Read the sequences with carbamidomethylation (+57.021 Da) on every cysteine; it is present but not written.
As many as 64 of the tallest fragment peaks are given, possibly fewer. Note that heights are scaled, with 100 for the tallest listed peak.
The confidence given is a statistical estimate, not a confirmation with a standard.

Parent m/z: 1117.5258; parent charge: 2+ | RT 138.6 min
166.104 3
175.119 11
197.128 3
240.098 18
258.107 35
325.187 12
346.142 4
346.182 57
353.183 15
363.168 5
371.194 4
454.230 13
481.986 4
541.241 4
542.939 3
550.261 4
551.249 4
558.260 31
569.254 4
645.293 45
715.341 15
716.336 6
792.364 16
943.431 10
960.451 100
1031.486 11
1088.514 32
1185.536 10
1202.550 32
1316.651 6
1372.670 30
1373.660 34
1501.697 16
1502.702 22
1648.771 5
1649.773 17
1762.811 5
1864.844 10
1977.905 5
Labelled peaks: 175.12 (y(1) +R), 346.18 (y(3) +GN), 558.26 (y(5) +PD), 645.29 (y(6) +S), 792.36 (y(7) +F), 960.45 (y(9) +PA), 1031.49 (y(10) +A), 1088.51 (y(11) +G), 1202.55 (y(12) +N), 1372.67 (y(14) +GL), 1501.70 (y(15) +E), 1648.77 (y(16) +F), 1762.81 (y(17) +N), 258.11 (b(2) +EQ), 371.19 (b(3) +I), 541.24 (y(5)-NH3), 943.43 (y(9)-NH3), 240.10 (b(2)-H2O), 353.18 (b(3)-H2O), 454.23 (b(4)-H2O), 569.25 (b(5)-NH3), 715.34 (b(6)-H2O), 363.17 (internal-TNF), 1502.70 (y(15) isotope)
Best hit: EQITNFEGLNGAPAFSPDGNR (prob. 0.99)
Formula: C96H144N28O34
Monoisotopic mass: 2233.0400 Da
Mass error: -1.3 ppm
Matched intensity: 81%
Backbone bonds with an ion: 15 of 20
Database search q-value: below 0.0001
Protein: Tol-Pal system protein TolB (tolB, P50601)
Precursor neutral mass: 2233.037 Da
Residues whose order the peaks leave open: E1-Q2, G8-L9, P13-A14, P17-D18, G19-N20

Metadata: Species sampled: Pseudomonas aeruginosa PAO1. Recorded for this sample: material: cells; medium: M9 minimal medium; time: 16 h (mid-log phase). Protease: trypsin. Spectrometer: Q Exactive.